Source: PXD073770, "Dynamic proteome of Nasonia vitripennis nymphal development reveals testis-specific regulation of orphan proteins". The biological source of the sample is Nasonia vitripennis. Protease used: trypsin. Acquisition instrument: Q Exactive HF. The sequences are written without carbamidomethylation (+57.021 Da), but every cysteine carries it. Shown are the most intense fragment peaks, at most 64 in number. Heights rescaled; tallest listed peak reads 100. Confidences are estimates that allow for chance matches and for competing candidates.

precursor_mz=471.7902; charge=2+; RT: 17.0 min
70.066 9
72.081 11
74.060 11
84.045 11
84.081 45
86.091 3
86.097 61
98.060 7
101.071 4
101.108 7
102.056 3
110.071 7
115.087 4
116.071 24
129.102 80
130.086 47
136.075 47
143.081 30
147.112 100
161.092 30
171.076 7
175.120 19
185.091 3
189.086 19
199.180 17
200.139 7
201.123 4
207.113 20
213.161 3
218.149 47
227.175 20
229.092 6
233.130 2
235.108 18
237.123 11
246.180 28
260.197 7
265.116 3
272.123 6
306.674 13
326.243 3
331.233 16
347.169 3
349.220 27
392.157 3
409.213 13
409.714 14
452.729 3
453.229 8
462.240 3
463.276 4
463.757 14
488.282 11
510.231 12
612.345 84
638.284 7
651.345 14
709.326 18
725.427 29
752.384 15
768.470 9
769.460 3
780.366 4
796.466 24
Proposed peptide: LIRNDIAK
Match confidence: fairly high, 95%
Modified residues: none; Calculated mass: 941.5658 Da; Mass error: +0.0 ppm; Intensity explained: 54%; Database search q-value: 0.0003; Organism: Nasonia vitripennis; Observed mass: 941.566 Da; Order not shown by the fragments: R3-D5
Peak labels: {"84.081": "immonium K-NH3", "86.097": "immonium L/I", "101.108": "immonium K", "129.102": "y1-H2O", "130.086": "y1-NH3", "147.112": "y1", "199.180": "a2", "200.139": "y2-H2O", "201.123": "y2-NH3", "218.149": "y2", "227.175": "b2", "306.674": "b5^2", "331.233": "y3", "463.276": "p-NH3^2", "612.345": "b5", "725.427": "b6", "768.470": "a7", "796.466": "b7"}